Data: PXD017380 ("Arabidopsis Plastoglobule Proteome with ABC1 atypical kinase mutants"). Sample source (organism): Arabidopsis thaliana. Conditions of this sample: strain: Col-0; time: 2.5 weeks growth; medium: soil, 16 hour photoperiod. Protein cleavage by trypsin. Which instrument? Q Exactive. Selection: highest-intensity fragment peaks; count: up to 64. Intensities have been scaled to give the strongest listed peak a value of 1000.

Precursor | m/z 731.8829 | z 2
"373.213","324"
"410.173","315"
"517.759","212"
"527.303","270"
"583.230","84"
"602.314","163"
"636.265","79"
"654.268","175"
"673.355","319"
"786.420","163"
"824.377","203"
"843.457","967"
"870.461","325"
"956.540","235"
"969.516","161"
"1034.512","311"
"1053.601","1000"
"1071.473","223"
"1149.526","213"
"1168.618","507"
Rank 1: FFDPLGLASDPVK(+57.02), 0.40; else FFDPLGLASD(+57.02)PVK, 0.30
Observed mass: 1461.751 Da
Assignments, taking the likeliest candidate: y10 1053.601; y8 843.457; y11 1168.618; y6 673.355; b3 410.173; y10(2+) 527.303; y9 956.540; y7 786.420; y5 602.314